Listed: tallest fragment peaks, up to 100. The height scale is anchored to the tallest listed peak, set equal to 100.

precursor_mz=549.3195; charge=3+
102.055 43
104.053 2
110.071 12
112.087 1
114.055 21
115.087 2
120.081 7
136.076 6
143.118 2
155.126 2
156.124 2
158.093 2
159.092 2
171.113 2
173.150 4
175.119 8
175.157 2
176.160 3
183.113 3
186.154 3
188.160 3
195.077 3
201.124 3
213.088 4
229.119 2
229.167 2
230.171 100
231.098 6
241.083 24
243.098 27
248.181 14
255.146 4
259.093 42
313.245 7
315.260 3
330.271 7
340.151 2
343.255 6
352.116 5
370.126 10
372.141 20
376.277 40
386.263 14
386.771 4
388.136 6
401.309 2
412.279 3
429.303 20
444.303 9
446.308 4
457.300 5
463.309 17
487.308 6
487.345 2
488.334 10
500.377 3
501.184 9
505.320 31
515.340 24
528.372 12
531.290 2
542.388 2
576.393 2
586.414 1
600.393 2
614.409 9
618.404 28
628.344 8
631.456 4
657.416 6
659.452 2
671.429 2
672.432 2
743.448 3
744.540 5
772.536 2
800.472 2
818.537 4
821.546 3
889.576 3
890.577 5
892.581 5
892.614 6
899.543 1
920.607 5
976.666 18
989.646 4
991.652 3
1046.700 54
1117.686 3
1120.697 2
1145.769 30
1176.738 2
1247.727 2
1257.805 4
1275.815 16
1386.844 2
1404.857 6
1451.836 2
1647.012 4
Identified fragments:
376.277	y1+
505.320	y2+
618.404	y3+
488.334	y4++
1046.700	y5+
1145.769	y6+
114.055	b1+
243.098	b2+
372.141	b3+
501.184	b4+
487.308	y2-H2O+
600.393	y3-H2O+
515.340	y5-NH3++
370.126	int EEE-H2O
388.136	int EEE
528.372	int VAK(+229.16)
542.388	int AK(+229.16)L
657.416	int EVAK(+229.16)
671.429	int AK(+229.16)LE
102.055	E immonium
230.171	whole tag
Match: (+42.01)-AEEEVAK(+229.16)LEK(+229.16) (confident, 99%)
PTMs: acetylation on the N-terminus, a TMT 6/10/11-plex tag on K7 and a TMT 6/10/11-plex tag on K10
Formula: C67[13C]8H126N14[15N]2O24
Monoisotopic mass: 1644.9340 Da
Explained intensity: 53%
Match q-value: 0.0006
Species: Homo sapiens
Observed mass: 1644.937 Da
Order not fixed by the main ion series: none

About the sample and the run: The sample under study is from Homo sapiens. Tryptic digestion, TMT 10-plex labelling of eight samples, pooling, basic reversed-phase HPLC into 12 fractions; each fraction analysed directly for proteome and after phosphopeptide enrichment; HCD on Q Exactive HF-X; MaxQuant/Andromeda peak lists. Recorded for this sample: strain: iPSC line with NKX2-1 GFP and SFTPC tdTomato reporters; material: iPSC-derived alveolar epithelial type 2 cells; genotype: doxycycline-inducible KRAS G12D in AAVS1; extract: whole proteome; tmt mix: doxycycline vs vehicle. Digested with trypsin. The instrument in this experiment was Q Exactive HF-X. Note that fragments of known charge are reported as if singly charged.